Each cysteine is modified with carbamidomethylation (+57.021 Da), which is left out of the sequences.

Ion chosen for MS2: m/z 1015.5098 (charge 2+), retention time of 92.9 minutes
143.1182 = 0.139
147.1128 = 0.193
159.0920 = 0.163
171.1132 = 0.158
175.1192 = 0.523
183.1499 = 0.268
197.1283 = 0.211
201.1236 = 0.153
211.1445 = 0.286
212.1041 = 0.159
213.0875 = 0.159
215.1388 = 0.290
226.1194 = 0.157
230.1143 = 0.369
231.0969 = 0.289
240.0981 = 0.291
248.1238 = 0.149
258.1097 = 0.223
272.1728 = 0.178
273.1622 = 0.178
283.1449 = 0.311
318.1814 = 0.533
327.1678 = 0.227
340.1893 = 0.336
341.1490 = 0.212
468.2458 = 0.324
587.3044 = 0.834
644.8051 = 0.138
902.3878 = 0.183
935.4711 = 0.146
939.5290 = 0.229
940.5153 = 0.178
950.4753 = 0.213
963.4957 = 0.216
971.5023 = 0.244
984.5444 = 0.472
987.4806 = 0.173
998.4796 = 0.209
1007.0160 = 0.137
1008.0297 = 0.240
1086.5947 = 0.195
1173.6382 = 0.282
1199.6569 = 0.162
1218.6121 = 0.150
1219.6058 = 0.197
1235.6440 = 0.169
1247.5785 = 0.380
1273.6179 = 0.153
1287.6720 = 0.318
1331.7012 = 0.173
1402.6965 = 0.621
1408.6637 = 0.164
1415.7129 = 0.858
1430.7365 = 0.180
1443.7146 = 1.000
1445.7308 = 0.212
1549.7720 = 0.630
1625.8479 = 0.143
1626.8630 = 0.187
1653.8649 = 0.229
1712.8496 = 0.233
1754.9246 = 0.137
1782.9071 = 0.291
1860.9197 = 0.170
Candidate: GLFYFDNSFRPVPLEQT (99%)
Mods: none | Chemical formula: C96H136N22O27 | Backbone bonds with an ion: 12 of 16 | Protein: U5 small nuclear ribonucleoprotein 200 kDa helicase (SNRNP200, O75643) | Measured neutral mass: 2029.005 Da
Interpreted peaks: {"b12": 1443.7146, "a12": 1415.7129, "y5": 587.3044, "y13": 1549.7720, "y12": 1402.6965, "b3": 318.1814, "b10": 1247.5785, "y2-H2O": 230.1143, "PLE internal": 340.1893, "PLEQ internal": 468.2458, "y11": 1287.6720, "b15": 1782.9071, "y2-NH3": 231.0969, "y10": 1173.6382, "y14": 1712.8496, "b14": 1653.8649, "y8": 939.5290, "y9": 1086.5947, "a14 isotope": 1626.8630, "b2": 171.1132, "y2": 248.1238, "a14": 1625.8479, "a2": 143.1182}

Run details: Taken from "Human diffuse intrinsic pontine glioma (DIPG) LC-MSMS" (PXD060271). organism=Homo sapiens. Sample conditions: material: cells; extract: anti-Flag immunoprecipitation. Protein digestion was performed with trypsin. Tandem mass spectra were obtained on Q Exactive HF by means of HCD fragmentation.